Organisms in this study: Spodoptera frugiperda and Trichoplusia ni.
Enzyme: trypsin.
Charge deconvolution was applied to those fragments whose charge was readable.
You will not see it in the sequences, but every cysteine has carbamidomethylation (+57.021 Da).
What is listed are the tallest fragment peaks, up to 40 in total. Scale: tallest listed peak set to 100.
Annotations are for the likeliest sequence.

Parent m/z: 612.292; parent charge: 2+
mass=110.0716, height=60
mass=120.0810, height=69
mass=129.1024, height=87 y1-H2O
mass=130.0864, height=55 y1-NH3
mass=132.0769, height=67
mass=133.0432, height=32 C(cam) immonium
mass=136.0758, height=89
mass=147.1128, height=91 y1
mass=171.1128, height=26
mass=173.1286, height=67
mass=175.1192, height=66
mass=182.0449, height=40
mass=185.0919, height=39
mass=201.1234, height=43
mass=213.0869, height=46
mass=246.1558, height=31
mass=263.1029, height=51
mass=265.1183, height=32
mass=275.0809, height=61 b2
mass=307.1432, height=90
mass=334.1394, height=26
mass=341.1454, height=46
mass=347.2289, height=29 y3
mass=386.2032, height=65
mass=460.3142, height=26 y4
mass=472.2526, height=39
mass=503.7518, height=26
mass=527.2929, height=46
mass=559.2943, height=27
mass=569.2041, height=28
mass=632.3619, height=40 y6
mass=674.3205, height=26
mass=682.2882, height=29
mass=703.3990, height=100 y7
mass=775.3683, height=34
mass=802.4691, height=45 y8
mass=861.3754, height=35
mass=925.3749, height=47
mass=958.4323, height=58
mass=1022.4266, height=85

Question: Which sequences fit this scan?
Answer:
- NCM[Oxidation]VAGDLTVK, almost certain

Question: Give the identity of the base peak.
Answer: The peak at m/z 703.3990 is the ion y7, which here means the last 7 residues (AGDLTVK), charge 1+.

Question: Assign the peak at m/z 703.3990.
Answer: That's y7 at m/z 703.3990, in other words the last 7 residues (AGDLTVK), charge 1+.

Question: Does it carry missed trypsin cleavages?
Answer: No missed cleavages.

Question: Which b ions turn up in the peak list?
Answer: b2.